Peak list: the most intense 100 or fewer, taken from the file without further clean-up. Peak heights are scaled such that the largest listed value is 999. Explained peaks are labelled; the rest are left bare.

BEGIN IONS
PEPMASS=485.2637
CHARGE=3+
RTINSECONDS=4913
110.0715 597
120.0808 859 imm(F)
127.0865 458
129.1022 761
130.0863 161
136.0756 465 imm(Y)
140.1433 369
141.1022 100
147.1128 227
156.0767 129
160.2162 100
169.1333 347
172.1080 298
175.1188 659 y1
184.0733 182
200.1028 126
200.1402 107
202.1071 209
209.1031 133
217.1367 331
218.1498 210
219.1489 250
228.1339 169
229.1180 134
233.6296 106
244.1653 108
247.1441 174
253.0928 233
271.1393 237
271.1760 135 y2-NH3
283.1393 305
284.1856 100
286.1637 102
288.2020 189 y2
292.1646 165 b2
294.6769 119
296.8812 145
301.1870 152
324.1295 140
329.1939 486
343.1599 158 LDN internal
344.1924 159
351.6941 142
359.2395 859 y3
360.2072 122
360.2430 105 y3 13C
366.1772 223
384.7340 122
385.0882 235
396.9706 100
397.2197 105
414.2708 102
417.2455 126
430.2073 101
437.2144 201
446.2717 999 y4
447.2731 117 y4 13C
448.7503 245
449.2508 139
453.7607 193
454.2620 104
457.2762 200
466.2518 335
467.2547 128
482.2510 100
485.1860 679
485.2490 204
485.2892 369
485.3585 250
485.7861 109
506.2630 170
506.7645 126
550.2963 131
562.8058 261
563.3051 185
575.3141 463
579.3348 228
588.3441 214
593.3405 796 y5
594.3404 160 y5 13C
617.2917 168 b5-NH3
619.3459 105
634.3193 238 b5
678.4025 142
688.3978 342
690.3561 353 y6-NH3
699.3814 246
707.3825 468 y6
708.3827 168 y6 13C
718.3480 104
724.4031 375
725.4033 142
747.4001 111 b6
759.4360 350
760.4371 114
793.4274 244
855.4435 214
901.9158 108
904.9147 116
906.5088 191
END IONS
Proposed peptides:
1. YKLDNLNFSALR (very high, 99%)
Calculated mass: 1452.7725 Da; Error: -2.2 ppm; Matched intensity: 29%; Cleavages seen: 8 of 11; Species: Phaffia rhodozyma; Residues whose order the peaks leave open: Y1-K2, L3-N5

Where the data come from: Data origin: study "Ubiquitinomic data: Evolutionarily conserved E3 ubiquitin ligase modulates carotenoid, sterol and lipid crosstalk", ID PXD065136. Sampled organism(s): Phaffia rhodozyma. Experimental condition: strain: CBS 6938; material: cells; time: 12 h culture; extract: K-ε-GG ubiquitin remnant peptide enrichment. Digested with trypsin. Which instrument and fragmentation? Q Exactive HF-X and HCD.